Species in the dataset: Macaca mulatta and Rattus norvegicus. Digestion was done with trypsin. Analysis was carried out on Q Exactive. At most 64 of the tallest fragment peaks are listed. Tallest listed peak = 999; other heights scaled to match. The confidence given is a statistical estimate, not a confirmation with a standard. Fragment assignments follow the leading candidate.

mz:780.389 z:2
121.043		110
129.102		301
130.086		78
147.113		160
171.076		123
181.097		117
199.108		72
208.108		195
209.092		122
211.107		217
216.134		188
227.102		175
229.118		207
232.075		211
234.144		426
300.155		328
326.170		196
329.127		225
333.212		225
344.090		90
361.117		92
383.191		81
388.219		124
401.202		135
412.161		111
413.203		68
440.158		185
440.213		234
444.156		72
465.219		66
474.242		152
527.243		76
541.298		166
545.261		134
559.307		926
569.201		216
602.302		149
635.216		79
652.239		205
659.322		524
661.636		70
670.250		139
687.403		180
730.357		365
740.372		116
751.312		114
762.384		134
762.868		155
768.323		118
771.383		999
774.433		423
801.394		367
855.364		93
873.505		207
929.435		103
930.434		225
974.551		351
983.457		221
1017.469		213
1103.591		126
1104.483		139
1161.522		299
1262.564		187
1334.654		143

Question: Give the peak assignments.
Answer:
129.102: y1-H2O
130.086: y1-NH3
147.113: y1
199.108: internal PE-CO
208.108: b2-H2O
209.092: b2-NH3
211.107: internal EV-H2O
216.134: y2-H2O
227.102: internal PE
229.118: internal EV
232.075: internal CQ
234.144: y2
326.170: internal PEV
329.127: b3
333.212: y3
361.117: internal CQE
413.203: internal PEVS
440.158: b4-NH3
541.298: y5-H2O
559.307: y5
569.201: b5-NH3
659.322: y12-NH3++
670.250: b6-NH3
687.403: y6
771.383: precursor-H2O++
774.433: y7
855.364: b8-H2O
873.505: y8
974.551: y9
983.457: b9-H2O
1103.591: y10
1334.654: y12

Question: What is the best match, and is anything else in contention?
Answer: QPCQETVSKPEVSK
Confidence: 0.99

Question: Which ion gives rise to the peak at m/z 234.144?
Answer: You are looking at y2 at m/z 234.144, which corresponds to the last 2 residues (SK), charge 1+.

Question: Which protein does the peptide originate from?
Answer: Proline rich transmembrane protein 2 (PRRT2, F6YBL7, Macaca mulatta), residues 103 to 116; the same sequence is also encoded elsewhere (other genes: 1).